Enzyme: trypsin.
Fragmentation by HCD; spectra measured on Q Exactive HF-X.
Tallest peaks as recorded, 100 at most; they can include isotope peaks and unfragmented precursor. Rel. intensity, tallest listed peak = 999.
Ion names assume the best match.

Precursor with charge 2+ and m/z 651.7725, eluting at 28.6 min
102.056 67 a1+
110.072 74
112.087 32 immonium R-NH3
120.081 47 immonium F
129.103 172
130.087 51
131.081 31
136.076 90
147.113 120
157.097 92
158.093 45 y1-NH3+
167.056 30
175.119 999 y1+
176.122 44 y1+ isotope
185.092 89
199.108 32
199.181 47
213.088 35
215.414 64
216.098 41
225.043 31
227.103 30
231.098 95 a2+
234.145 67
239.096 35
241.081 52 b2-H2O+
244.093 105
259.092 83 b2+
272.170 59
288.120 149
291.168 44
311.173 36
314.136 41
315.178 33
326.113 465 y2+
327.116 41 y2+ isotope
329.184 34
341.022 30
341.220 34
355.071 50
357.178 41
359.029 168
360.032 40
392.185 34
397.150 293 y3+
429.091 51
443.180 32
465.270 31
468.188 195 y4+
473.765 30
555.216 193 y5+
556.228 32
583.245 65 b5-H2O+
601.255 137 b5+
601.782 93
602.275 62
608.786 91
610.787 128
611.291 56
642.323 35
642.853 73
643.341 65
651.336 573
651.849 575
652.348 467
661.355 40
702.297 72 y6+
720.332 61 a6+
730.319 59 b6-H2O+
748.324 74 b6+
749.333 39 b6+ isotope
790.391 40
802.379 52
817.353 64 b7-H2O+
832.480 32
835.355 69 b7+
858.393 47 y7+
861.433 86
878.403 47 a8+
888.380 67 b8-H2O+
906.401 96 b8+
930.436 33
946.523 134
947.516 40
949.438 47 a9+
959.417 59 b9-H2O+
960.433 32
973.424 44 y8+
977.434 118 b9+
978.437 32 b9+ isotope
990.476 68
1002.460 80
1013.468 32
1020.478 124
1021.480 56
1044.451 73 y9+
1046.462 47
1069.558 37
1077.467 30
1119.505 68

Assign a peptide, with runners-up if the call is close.
EEADRFSAAC[Trioxidation]R
Match confidence: 90%

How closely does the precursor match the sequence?
Theoretical m/z 651.7726; mass error -0.1 ppm.

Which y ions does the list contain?
y1, y2, y3, y4, y5, y6, y7, y8 and y9.

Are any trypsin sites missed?
1, namely after R5.